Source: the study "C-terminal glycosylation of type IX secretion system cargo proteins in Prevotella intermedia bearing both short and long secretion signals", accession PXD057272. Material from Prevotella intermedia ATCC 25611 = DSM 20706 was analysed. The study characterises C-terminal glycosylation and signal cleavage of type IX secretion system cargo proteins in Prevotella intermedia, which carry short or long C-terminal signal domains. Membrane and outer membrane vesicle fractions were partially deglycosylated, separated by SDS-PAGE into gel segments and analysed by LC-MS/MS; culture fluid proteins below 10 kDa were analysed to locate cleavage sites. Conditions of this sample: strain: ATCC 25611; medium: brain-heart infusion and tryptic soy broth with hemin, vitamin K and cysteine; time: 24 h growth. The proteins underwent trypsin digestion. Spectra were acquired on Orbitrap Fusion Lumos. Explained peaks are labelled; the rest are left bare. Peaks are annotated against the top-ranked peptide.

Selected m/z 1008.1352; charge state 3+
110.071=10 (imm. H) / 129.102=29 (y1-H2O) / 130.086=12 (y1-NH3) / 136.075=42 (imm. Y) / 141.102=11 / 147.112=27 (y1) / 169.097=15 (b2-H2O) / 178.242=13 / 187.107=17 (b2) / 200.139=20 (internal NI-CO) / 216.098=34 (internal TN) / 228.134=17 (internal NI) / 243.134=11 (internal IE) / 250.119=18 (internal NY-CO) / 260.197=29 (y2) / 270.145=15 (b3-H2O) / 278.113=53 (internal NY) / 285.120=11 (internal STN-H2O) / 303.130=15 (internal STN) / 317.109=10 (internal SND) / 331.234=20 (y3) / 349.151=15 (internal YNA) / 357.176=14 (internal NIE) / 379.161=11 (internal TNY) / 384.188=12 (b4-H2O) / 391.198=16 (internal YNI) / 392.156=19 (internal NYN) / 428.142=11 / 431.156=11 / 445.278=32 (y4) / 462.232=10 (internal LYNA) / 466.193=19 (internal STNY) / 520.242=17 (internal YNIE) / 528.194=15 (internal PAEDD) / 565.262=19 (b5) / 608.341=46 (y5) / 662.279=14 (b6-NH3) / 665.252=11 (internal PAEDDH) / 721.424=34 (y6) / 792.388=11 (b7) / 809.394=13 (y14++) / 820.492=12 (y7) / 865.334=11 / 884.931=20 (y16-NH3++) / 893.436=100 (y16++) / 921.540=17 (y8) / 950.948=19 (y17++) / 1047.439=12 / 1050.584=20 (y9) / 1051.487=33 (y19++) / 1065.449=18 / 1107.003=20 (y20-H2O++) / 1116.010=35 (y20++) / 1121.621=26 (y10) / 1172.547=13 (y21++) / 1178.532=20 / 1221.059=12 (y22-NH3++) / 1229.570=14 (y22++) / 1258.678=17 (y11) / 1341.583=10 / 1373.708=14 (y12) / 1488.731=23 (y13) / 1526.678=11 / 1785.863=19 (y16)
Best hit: VSTNYNIESNDPAEDDHAETVLYNALK
Certainty: firm
Alternative assignments: none
Explained intensity: 90%
Bonds covered: 21 of 26
Neutral mass: 3021.384 Da